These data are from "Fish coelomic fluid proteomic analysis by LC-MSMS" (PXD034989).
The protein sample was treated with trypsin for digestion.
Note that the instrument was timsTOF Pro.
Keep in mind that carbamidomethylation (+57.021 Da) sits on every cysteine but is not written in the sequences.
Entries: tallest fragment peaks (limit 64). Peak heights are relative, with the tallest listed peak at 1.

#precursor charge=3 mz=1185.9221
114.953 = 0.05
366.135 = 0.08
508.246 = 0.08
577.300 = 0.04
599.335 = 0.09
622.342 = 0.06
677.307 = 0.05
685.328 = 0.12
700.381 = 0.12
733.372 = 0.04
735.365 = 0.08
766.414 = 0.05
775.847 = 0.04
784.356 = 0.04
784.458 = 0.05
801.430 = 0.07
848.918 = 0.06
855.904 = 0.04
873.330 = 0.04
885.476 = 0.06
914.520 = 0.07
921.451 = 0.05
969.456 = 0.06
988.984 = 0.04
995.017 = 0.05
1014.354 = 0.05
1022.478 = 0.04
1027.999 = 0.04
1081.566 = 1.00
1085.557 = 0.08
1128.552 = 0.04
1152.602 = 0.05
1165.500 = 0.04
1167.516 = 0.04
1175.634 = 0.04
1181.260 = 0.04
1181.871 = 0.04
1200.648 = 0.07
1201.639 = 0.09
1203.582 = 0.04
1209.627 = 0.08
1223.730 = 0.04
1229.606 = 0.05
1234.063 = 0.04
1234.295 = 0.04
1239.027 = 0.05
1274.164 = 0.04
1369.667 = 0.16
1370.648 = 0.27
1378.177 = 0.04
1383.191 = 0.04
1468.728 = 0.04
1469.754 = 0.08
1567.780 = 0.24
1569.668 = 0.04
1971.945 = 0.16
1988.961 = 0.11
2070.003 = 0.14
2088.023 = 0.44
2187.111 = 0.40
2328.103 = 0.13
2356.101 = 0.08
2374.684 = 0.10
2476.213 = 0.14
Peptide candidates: {"SLGDLITTLNTASLNDETEVVCGAPTVYLDFAR": "probable, 90%"}
PTMs: only the fixed ones
Chemical formula: C154H247N39O55S
Mass error: -0.2 ppm
Bond coverage: 13 of 32
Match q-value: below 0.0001
Neutral mass: 3554.744 Da
Residues the ladder does not order: S1-I6, N10-A12, S13-T18, P25-L29, D30-R33
Marked peaks:
y4	508.246
y9	1081.566
y10	1152.602
y11	1209.627
y12	1369.667
y12²⁺	685.328
y13	1468.728
y14	1567.780
y15²⁺	848.918
y21	2356.101
y25²⁺	1378.177
b6	599.335
b7	700.381
b8	801.430
b9	914.520
b12	1200.648
b19	1988.961
b20	2088.023
b21	2187.111
b19-NH3	1971.945
b20-H2O	2070.003